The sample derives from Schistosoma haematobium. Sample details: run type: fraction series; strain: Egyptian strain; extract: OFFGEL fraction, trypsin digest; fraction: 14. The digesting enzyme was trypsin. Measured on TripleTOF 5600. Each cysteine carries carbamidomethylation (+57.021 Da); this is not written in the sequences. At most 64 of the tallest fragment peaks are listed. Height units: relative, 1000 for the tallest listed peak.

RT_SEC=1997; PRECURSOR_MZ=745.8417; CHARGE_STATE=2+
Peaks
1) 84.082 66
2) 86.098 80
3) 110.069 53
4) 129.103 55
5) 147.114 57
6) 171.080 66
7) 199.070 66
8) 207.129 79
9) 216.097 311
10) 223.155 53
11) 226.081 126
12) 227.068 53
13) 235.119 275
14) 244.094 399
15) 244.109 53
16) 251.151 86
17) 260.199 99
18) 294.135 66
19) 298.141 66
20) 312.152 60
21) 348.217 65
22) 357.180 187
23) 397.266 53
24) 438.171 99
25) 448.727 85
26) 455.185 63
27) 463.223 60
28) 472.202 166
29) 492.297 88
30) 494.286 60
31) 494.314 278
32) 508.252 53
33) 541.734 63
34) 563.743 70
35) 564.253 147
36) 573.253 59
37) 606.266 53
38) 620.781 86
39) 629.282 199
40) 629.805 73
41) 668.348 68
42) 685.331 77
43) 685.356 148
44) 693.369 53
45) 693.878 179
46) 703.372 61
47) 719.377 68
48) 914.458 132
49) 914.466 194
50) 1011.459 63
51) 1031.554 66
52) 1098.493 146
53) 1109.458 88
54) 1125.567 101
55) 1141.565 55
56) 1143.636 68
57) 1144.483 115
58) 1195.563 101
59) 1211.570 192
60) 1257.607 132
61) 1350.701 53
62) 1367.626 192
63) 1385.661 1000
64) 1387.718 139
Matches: no reliable match
Neutral mass: 1489.669 Da